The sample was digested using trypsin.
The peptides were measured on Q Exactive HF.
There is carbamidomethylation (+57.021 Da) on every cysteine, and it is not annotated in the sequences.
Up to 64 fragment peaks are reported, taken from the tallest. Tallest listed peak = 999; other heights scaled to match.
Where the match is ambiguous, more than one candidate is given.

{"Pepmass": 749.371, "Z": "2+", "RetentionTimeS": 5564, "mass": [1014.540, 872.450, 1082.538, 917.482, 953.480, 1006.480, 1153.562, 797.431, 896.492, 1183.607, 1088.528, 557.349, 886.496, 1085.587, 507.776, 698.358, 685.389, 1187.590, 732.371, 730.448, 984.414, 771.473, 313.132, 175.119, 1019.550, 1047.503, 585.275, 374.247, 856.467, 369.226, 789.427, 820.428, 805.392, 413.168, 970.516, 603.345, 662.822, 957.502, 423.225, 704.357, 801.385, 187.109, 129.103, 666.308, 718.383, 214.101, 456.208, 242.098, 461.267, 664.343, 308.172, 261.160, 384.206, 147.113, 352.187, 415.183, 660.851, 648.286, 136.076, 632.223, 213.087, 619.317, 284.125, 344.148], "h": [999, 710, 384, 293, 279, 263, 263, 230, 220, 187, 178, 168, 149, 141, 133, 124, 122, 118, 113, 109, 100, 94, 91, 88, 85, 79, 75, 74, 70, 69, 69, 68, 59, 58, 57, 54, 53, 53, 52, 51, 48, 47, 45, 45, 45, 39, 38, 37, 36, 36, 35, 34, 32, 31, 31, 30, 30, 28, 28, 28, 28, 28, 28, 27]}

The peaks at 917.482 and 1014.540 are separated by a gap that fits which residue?
Measured gap 97.058 versus residue mass 97.053: a match to proline (P).

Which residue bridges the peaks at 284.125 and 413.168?
It works out to 129.043, which fits glutamate (E) (residue mass 129.043).

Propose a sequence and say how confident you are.
  APDEAPPGVFLGGDR, probability 99%

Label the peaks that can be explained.
175.12 (y1); 284.13 (b3); 413.17 (b4); 507.78 (y10^2+); 664.34 (y6); 820.43 (y8); 917.48 (y9); 1014.54 (y10); 1085.59 (y11)

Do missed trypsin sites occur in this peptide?
Missed cleavages: none.